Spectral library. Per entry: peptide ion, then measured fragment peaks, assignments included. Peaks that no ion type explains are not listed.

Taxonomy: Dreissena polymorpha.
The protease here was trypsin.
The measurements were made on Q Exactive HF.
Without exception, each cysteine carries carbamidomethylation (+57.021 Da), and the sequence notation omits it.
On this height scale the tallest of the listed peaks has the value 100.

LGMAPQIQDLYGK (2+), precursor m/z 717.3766
101.071 : 21 <imm Q>
104.053 : 100 <imm M>
129.102 : 62 <y1-H2O>
130.086 : 11 <y1-NH3>
136.075 : 63 <imm Y>
147.113 : 26 <y1>
171.112 : 33 <b2>
204.134 : 33 <y2>
260.105 : 7 <internal GMA>
302.153 : 50 <b3>
339.201 : 21 <internal PQI>
367.198 : 21 <y3>
480.276 : 8 <y4>
522.769 : 7 <y9-NH3++>
531.287 : 43 <y9++>
582.285 : 30 <internal PQIQD>
595.309 : 12 <y5>
695.366 : 11 <internal PQIQDL>
723.365 : 20 <y6>
836.451 : 32 <y7>
947.485 : 7 <y8-NH3>
964.499 : 8 <y8>
1061.556 : 83 <y9>
Confidence in the match: 99%

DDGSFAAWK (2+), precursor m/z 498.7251
84.081 : 40 <imm K-NH3>
88.040 : 66 <a1>
120.081 : 83 <imm F>
129.102 : 83 <y1-H2O>
130.087 : 37 <y1-NH3>
147.113 : 66 <y1>
159.092 : 88 <imm W>
203.066 : 100 <a2>
219.114 : 7 <internal FA>
231.061 : 81 <b2>
258.123 : 9 <internal AW>
288.083 : 13 <b3>
290.149 : 10 <internal FAA>
306.145 : 8 <internal SFA>
316.166 : 10 <y2-NH3>
333.192 : 89 <y2>
357.103 : 8 <b4-H2O>
363.167 : 10 <internal GSFA>
404.233 : 42 <y3>
475.264 : 44 <y4>
622.334 : 38 <y5>
766.388 : 37 <y7>
Confidence in the match: 99%

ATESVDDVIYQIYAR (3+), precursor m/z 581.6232
136.076 : 100 <imm Y>
145.097 : 11 <a2>
155.081 : 8 <b2-H2O>
158.092 : 6 <y1-NH3>
159.112 : 6 <internal SV-CO>
173.092 : 16 <b2>
175.119 : 29 <y1>
187.107 : 9 <internal SV>
207.112 : 3 <internal YA-CO>
229.128 : 8 <y2-NH3>
231.060 : 5 <internal DD>
235.108 : 6 <internal YA>
242.151 : 3 <internal QI>
246.156 : 15 <y2>
249.160 : 8 <internal IY-CO>
277.157 : 5 <internal IY>
284.123 : 9 <b3-H2O>
292.129 : 24 <internal YQ>
302.134 : 7 <b3>
330.129 : 15 <internal VDD>
371.156 : 7 <b4-H2O>
392.192 : 9 <y3-NH3>
405.212 : 7 <internal IYQ>
409.219 : 38 <y3>
417.160 : 7 <internal SVDD>
470.223 : 8 <b5-H2O>
488.234 : 6 <b5>
522.304 : 53 <y4>
633.335 : 15 <y5-NH3>
650.363 : 52 <y5>
700.278 : 3 <b7-H2O>
718.290 : 8 <b7>
796.394 : 3 <y6-NH3>
799.348 : 8 <b8-H2O>
813.425 : 93 <y6>
817.361 : 3 <b8>
926.511 : 27 <y7>
1025.572 : 3 <y8>
1255.626 : 6 <y10>
Confidence in the match: 99%

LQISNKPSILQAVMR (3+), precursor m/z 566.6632
157.096 : 3 <internal PS-CO>
158.092 : 3 <y1-NH3>
173.129 : 3 <internal IS-CO>
175.119 : 20 <y1>
185.092 : 2 <internal PS>
201.124 : 3 <internal IS>
214.155 : 3 <a2>
225.122 : 16 <b2-NH3>
242.150 : 35 <b2>
243.146 : 15 <internal NK>
298.176 : 4 <internal PSI>
306.158 : 3 <y2>
313.189 : 2 <internal KPS>
330.177 : 3 <internal SNK>
405.227 : 3 <y3>
476.267 : 17 <y4>
571.840 : 2 <y10++>
587.298 : 2 <y5-NH3>
604.324 : 21 <y5>
717.407 : 15 <y6>
728.916 : 2 <y13++>
830.494 : 6 <y7>
917.522 : 8 <y8>
997.555 : 7 <y9-NH3>
1014.576 : 100 <y9>
Confidence in the match: 99%

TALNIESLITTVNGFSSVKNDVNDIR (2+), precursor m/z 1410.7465
200.139 : 6 <internal LN-CO>
228.134 : 20 <internal LN>
286.175 : 9 <b3>
288.203 : 100 <y2>
357.176 : 6 <internal NIE>
382.208 : 7 <b4-H2O>
400.219 : 28 <b4>
403.227 : 7 <y3>
485.308 : 8 <a5>
495.292 : 7 <b5-H2O>
496.281 : 9 <b5-NH3>
513.302 : 18 <b5>
517.274 : 10 <y4>
616.343 : 39 <y5>
625.324 : 8 <b6-NH3>
642.344 : 10 <b6>
711.365 : 17 <b7-H2O>
729.378 : 13 <b7>
731.372 : 14 <y6>
824.451 : 28 <b8-H2O>
842.467 : 23 <b8>
845.410 : 27 <y7>
933.472 : 7 <y17++>
937.540 : 10 <b9-H2O>
938.519 : 6 <b9-NH3>
955.551 : 16 <b9>
973.507 : 30 <y8>
1072.565 : 9 <y9>
1090.058 : 6 <y20++>
1159.608 : 13 <y10>
1246.636 : 26 <y11>
1393.707 : 13 <y12>
1401.756 : 6 <precursor-H2O++>
1402.234 : 16 <precursor-NH3++>
1450.727 : 37 <y13>
1547.737 : 12 <y14-NH3>
1564.773 : 66 <y14>
1663.833 : 33 <y15>
1747.881 : 7 <y16-NH3>
1764.897 : 42 <y16>
1848.906 : 17 <y17-NH3>
1865.943 : 89 <y17>
1962.005 : 8 <y18-NH3>
1979.020 : 42 <y18>
2092.106 : 14 <y19>
2179.150 : 17 <y20>
2533.251 : 9 <b24>
Confidence in the match: 99%

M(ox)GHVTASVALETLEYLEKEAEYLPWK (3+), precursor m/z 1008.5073
278.124 : 8 <b3-CH4SO>
333.192 : 15 <y2>
342.124 : 25 <b3>
377.194 : 8 <b4-CH4SO>
413.196 : 26 <a4>
430.245 : 100 <y3>
435.712 : 15 <b9++>
441.191 : 19 <b4>
543.327 : 15 <y4>
595.271 : 6 <b6-H2O>
598.289 : 15 <b12-H2O++>
607.299 : 6 <b12++>
706.392 : 7 <y5>
781.365 : 6 <b8-H2O>
799.369 : 15 <b8>
870.412 : 28 <b9>
906.462 : 10 <y7>
983.496 : 14 <b10>
1018.491 : 6 <y8-NH3>
1035.526 : 7 <y8>
1112.535 : 13 <b11>
1163.599 : 8 <y9>
1292.647 : 33 <y10>
1405.743 : 7 <y11>
1697.840 : 8 <y13>
Confidence in the match: 99%